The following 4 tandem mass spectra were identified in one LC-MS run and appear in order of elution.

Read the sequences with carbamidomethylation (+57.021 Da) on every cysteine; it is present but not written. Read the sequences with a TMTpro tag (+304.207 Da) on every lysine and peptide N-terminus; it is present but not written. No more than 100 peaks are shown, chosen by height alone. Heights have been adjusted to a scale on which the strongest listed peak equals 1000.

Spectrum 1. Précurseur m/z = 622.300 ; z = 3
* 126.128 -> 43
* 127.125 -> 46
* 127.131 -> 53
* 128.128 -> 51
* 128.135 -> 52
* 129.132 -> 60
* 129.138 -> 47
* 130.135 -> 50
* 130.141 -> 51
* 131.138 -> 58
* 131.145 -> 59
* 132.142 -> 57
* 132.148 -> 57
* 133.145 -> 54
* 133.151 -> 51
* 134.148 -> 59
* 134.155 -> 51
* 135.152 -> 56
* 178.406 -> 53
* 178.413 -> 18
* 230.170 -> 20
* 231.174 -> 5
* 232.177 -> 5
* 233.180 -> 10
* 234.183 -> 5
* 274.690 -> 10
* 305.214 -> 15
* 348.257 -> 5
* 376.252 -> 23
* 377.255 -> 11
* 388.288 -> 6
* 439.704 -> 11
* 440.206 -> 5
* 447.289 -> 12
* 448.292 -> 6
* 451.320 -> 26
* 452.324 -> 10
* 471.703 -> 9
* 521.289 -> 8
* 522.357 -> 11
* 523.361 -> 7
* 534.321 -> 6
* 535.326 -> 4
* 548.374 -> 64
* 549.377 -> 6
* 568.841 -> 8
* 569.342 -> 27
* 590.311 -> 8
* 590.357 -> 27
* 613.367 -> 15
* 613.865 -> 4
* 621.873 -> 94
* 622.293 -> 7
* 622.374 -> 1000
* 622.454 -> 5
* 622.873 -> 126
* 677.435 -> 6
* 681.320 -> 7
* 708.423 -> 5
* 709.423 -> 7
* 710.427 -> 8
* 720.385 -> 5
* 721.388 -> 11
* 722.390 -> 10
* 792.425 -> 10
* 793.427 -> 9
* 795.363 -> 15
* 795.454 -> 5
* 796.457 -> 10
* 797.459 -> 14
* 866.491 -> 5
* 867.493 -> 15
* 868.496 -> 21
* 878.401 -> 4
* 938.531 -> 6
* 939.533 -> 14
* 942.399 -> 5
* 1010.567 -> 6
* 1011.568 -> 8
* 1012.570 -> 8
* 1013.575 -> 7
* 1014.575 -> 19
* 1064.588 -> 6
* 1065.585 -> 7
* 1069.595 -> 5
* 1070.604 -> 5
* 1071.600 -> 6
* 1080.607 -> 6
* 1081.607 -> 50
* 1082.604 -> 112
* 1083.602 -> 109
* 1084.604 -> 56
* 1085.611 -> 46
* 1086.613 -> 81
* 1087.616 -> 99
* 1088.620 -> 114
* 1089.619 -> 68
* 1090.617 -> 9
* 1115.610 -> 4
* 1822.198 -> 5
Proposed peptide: SECNM(+15.99)CNTPK
Probability correct: 0.90
Fragment matches: reporter ion at 126.128, reporter ion at 127.125, reporter ion at 127.131, reporter ion at 128.128, reporter ion at 128.135, reporter ion at 129.132, reporter ion at 129.138, reporter ion at 130.135, reporter ion at 130.141, reporter ion at 131.138, reporter ion at 131.145, reporter ion at 132.142, reporter ion at 132.148, reporter ion at 133.145, reporter ion at 133.151, reporter ion at 134.148, reporter ion at 134.155, reporter ion at 135.152, y2(2+) at 274.690, whole tag at 305.214, y1 at 451.320, y1 M+1 at 452.324, b2 at 521.289, y2 at 548.374, y2 M+1 at 549.377, b3 at 681.320, b4 at 795.363, b5-CH4SO at 878.401, b5 at 942.399

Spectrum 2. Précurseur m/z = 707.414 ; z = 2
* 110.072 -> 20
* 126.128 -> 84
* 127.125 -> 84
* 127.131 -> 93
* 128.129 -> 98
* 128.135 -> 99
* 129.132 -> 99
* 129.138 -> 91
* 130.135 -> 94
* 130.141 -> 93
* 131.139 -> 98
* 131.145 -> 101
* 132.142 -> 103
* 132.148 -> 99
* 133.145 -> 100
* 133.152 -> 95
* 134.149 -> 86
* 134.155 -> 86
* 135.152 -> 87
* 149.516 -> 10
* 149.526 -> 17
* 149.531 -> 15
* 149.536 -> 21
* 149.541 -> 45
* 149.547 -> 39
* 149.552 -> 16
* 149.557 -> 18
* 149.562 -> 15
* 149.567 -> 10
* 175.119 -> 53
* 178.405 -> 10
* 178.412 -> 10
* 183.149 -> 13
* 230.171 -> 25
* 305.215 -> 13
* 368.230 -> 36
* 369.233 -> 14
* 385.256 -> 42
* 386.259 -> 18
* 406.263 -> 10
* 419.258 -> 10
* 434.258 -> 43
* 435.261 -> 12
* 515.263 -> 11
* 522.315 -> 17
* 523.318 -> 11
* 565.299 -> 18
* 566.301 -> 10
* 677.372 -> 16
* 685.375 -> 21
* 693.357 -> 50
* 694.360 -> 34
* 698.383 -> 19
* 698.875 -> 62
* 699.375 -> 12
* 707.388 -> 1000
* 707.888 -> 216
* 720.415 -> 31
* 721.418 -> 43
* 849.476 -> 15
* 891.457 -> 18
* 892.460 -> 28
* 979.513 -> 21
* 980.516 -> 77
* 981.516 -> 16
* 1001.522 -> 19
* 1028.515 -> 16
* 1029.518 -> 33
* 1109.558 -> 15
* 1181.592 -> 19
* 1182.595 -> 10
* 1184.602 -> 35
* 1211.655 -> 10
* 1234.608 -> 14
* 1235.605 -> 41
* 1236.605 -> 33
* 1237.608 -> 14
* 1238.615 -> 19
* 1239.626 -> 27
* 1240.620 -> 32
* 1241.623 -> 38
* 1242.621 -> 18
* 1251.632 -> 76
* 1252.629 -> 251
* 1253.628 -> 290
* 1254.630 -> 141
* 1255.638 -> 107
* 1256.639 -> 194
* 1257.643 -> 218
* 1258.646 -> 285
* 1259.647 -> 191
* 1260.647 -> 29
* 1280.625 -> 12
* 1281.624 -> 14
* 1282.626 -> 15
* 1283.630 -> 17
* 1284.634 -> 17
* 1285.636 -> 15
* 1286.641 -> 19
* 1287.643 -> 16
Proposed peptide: NVQSETK
Probability correct: 0.90
Fragment matches: reporter ion at 126.128, reporter ion at 127.125, reporter ion at 127.131, reporter ion at 128.129, reporter ion at 128.135, reporter ion at 129.132, reporter ion at 129.138, reporter ion at 130.135, reporter ion at 130.141, reporter ion at 131.139, reporter ion at 131.145, reporter ion at 132.142, reporter ion at 132.148, reporter ion at 133.145, reporter ion at 133.152, reporter ion at 134.149, reporter ion at 134.155, reporter ion at 135.152, whole tag at 305.215, b1 at 419.258

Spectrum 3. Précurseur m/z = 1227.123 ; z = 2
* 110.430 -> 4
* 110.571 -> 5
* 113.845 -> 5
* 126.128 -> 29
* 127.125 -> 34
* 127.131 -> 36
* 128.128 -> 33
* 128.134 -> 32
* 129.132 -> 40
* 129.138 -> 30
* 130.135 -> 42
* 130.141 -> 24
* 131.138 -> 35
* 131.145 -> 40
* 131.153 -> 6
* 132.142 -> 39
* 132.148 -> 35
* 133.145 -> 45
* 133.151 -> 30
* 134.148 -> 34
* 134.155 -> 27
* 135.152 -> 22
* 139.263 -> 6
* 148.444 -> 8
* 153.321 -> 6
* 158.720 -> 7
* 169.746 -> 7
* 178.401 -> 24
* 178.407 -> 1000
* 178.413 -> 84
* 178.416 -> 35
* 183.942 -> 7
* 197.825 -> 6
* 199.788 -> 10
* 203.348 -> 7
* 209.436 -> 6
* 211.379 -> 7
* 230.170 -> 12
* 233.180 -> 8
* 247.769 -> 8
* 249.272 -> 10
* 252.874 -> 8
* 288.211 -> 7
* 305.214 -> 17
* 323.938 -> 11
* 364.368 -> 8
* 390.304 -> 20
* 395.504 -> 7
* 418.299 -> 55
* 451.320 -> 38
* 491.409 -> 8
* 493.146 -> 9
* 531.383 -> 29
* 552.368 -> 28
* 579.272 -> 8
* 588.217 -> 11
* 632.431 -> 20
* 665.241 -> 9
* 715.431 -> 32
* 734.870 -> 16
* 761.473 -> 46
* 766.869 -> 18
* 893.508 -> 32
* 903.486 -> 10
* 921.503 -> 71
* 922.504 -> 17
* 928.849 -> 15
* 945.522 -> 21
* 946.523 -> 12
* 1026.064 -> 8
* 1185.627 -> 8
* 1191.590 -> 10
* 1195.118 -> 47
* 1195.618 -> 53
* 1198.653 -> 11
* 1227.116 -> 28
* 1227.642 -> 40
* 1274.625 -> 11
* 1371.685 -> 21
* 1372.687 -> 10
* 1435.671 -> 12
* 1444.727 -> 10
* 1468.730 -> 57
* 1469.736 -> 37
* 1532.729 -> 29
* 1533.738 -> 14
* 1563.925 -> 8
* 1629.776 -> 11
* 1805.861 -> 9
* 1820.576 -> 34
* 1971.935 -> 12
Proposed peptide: LLTECPPM(+15.99)MDTEYTK
Probability correct: 0.95
Not ruled out: LLTECPPMM(+15.99)DTEYTK (0.05)
These differ only in where the modification sits.
Fragment matches under the best match: reporter ion at 126.128, reporter ion at 127.125, reporter ion at 127.131, reporter ion at 128.128, reporter ion at 128.134, reporter ion at 129.132, reporter ion at 129.138, reporter ion at 130.135, reporter ion at 130.141, reporter ion at 131.138, reporter ion at 131.145, reporter ion at 132.142, reporter ion at 132.148, reporter ion at 133.145, reporter ion at 133.151, reporter ion at 134.148, reporter ion at 134.155, reporter ion at 135.152, whole tag at 305.214, a1 at 390.304, b1 at 418.299, y1 at 451.320, b2 at 531.383, y2 at 552.368, int PPM(+15.99)MD at 588.217, b3 at 632.431, y3 at 715.431, y10-CH4SO(2+) at 734.870, b4 at 761.473, y10(2+) at 766.869, a5 at 893.508, b5-H2O at 903.486, b5 at 921.503, b5 M+1 at 922.504, y5 at 945.522, y5 M+1 at 946.523, y7 at 1191.590, prec-CH4SO(2+) at 1195.118, prec-CH4SO(2+) M+1 at 1195.618, b8-CH4SO at 1198.653, prec(2+) at 1227.116, y8-CH4SO at 1274.625, y9-CH4SO at 1371.685, y9-CH4SO M+1 at 1372.687, y9 at 1435.671, y10-CH4SO at 1468.730, y10-CH4SO M+1 at 1469.736, y10 at 1532.729, y10 M+1 at 1533.738, y14-CH4SO at 1971.935

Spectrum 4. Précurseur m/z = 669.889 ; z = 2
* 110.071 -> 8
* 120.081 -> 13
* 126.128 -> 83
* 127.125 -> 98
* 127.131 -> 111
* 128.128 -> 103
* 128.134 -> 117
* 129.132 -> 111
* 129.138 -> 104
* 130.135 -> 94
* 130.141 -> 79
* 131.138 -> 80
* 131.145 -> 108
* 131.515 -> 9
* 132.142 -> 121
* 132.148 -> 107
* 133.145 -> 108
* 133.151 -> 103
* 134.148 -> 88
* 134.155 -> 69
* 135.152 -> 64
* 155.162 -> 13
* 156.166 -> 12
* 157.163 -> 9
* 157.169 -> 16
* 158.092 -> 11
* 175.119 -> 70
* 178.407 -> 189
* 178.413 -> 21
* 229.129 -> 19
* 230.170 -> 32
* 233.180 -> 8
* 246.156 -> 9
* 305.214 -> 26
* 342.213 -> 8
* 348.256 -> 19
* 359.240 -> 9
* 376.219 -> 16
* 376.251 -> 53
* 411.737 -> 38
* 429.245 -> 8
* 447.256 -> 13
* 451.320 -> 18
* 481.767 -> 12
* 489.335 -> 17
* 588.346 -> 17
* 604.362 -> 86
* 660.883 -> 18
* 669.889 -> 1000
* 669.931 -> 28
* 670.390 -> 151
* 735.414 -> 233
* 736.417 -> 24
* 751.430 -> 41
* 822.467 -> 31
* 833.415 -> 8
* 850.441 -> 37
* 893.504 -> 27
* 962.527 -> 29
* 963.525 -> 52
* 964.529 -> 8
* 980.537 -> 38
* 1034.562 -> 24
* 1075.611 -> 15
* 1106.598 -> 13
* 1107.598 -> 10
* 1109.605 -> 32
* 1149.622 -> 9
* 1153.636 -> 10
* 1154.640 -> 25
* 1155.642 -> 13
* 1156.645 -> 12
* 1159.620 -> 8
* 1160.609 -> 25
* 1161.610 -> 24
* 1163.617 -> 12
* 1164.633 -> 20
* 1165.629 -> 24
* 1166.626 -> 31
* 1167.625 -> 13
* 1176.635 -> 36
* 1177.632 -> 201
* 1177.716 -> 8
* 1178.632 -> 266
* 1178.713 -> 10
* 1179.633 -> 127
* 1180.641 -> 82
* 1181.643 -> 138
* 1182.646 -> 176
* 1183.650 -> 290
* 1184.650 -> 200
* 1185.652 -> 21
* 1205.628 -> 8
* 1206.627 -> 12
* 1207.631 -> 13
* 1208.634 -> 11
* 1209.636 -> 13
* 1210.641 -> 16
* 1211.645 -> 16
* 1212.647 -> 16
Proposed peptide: AIDFAASLAR
Probability correct: 0.99
Fragment matches: immonium F at 120.081, reporter ion at 126.128, reporter ion at 127.125, reporter ion at 127.131, reporter ion at 128.128, reporter ion at 128.134, reporter ion at 129.132, reporter ion at 129.138, reporter ion at 130.135, reporter ion at 130.141, reporter ion at 131.138, reporter ion at 131.145, reporter ion at 132.142, reporter ion at 132.148, reporter ion at 133.145, reporter ion at 133.151, reporter ion at 134.148, reporter ion at 134.155, reporter ion at 135.152, y1-NH3 at 158.092, y1 at 175.119, y2-NH3 at 229.129, y2 at 246.156, whole tag at 305.214, y3-NH3 at 342.213, a1 at 348.256, y3 at 359.240, b1 at 376.251, y4-NH3 at 429.245, b2 at 489.335, y6 at 588.346, b3 at 604.362, prec-H2O(2+) at 660.883, prec(2+) at 669.889, prec(2+) M+1 at 670.390, y7 at 735.414, y7 M+1 at 736.417, b4 at 751.430, b5 at 822.467, y8-NH3 at 833.415, y8 at 850.441, b6 at 893.504, b7-H2O at 962.527, y9 at 963.525, y9 M+1 at 964.529, b7 at 980.537, b8-H2O at 1075.611

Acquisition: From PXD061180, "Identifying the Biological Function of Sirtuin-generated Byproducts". Taxon: Homo sapiens. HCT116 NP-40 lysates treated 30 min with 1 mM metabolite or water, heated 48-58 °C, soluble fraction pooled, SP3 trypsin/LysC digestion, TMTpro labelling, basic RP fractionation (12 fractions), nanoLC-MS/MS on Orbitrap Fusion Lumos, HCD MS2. Recorded for this sample: strain: HCT116; material: cell lysate; extract: soluble fraction after 48-58 °C heat gradient; multiplexed treatments: water control, O-acetyl-ADP-ribose, ADP-ribose, nicotinamide, NAD, AMP (1 mM each). The proteins had been digested by trypsin. Note that the data were acquired on Orbitrap Fusion Lumos with HCD fragmentation.